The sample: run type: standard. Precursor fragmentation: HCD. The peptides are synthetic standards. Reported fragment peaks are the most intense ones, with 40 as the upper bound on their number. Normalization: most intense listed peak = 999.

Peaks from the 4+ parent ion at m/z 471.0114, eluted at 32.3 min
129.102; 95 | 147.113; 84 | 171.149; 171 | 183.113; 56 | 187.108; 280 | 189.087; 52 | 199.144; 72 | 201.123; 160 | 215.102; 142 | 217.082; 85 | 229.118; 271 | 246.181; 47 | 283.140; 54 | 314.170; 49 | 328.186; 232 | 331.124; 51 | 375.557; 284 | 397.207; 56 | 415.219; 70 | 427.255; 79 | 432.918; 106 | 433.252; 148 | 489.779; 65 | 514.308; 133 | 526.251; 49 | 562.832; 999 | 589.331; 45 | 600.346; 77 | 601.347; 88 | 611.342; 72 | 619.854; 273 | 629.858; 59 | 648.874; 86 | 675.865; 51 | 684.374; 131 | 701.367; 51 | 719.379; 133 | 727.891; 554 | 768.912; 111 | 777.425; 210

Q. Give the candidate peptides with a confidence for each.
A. IDVVSENPGQIKFHAVK, near certain

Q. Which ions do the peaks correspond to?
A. 147.113: y1; 246.181: y2; 601.347: y5; 514.308: y9++; 562.832: y10++; 375.557: y10+++; 619.854: y11++; 684.374: y12++; 727.891: y13++; 777.425: y14++; 229.118: b2; 328.186: b3; 427.255: b4; 129.102: y1-H2O; 611.342: y11-NH3++; 675.865: y12-NH3++; 719.379: y13-NH3++; 768.912: y14-NH3++; 171.149: internal VV-CO; 187.108: internal VS; 189.087: internal SE-CO; 199.144: internal VV; 215.102: internal DV; 217.082: internal SE; 283.140: internal PGQ; 314.170: internal DVV; 331.124: internal SEN; 415.219: internal VVSE

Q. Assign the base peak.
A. m/z 562.832: y10++, the last 10 residues (PGQIKFHAVK), charge 2+.

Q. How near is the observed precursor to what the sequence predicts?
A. Calc. m/z 471.0112, error +0.5 ppm.

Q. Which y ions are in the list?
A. y1, y2, y5, y9, y10, y11, y12, y13 and y14.

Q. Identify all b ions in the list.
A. b2, b3 and b4.